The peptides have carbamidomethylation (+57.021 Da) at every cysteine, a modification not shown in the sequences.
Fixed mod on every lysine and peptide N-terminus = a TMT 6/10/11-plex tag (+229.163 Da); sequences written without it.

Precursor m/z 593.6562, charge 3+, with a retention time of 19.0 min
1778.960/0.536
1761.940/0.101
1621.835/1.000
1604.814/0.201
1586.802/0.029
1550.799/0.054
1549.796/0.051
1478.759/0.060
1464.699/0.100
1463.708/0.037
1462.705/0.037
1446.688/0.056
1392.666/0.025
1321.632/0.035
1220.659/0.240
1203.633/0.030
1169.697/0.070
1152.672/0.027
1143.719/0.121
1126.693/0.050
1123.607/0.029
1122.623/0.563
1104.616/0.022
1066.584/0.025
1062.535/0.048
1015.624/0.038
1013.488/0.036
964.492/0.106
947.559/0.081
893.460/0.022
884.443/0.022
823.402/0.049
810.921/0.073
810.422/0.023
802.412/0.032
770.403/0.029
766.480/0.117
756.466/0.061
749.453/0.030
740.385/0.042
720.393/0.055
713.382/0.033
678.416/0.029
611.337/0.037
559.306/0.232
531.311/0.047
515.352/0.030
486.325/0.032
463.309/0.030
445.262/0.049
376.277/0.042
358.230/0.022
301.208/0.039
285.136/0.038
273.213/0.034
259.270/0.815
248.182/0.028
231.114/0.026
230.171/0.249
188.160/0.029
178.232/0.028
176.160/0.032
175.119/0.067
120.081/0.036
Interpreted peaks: 1778.960 -> precursor | 230.171 -> cleaved tag | 1220.659 -> y9 | 559.306 -> b4 | 766.480 -> y4 | 175.119 -> y1 | 1478.759 -> y12 | 445.262 -> b3 | 531.311 -> a4 | 301.208 -> b1 | 1013.488 -> b9 | 273.213 -> a1 | 713.382 -> b6 | 1203.633 -> y9-NH3 | 749.453 -> y4-NH3 | 515.352 -> y2-NH3 | 678.416 -> y3-NH3 | 1123.607 -> y8 | 770.403 -> b7 | 1066.584 -> y7 | 358.230 -> b2 | 884.443 -> b8
Top candidate: AGSNPGGNEAYKR
Match probability: 99%
Modifications: only the fixed ones
Precursor error: -0.5 ppm
Matched intensity: 31%
Bond coverage: 10 of 12
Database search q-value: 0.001
Source protein: LOG family protein YvdD (yvdD, O06986)
Protein positions: 8-20
Observed mass: 1777.947 Da
Specificity: one end was not made by the enzyme

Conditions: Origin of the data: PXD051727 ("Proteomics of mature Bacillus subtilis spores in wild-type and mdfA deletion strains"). Organism(s): Bacillus subtilis PY79. Conditions of this sample: strain: PY79; material: mature spores; extract: high pH reversed-phase peptide fraction; fraction: 3. Digested with trypsin. Acquired on Orbitrap Fusion.